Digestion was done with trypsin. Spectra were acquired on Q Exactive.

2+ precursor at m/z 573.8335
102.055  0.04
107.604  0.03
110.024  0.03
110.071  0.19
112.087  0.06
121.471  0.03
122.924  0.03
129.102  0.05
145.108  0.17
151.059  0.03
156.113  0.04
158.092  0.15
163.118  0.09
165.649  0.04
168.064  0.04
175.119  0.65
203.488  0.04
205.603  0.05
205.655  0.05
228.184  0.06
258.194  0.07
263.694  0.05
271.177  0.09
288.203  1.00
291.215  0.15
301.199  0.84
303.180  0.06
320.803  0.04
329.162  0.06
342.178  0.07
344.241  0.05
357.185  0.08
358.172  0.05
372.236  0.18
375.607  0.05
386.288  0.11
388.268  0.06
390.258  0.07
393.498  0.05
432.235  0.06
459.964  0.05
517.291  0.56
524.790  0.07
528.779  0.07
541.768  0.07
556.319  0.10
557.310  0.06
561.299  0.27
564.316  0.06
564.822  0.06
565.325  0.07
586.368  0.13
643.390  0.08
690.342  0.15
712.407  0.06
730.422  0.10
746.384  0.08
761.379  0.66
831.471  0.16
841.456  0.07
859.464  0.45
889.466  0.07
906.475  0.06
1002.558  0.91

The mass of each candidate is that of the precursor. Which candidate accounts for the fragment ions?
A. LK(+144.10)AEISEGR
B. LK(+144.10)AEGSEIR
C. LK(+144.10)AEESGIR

It is B, LK(+144.10)AEGSEIR. In terms of matched b and y ions, the counts are 7 for A, 11 for B and 9 for C.

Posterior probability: 0.99
Peak assignments: y2 = 288.203, y7 = 761.379, y1 = 175.119, y8^2 = 517.291, b7 = 859.464, y5 = 561.299, cleaved tag = 145.108, a7 = 831.471, y6 = 690.342, y1-NH3 = 158.092, b4 = 586.368, b2 = 386.288, b6 = 730.422, y2-NH3 = 271.177, b5 = 643.390, b7-H2O = 841.456, parent-NH3^2 = 565.325, b6-H2O = 712.407, immonium R-NH3 = 112.087, int(K(+144.10)A) = 344.241, immonium E = 102.055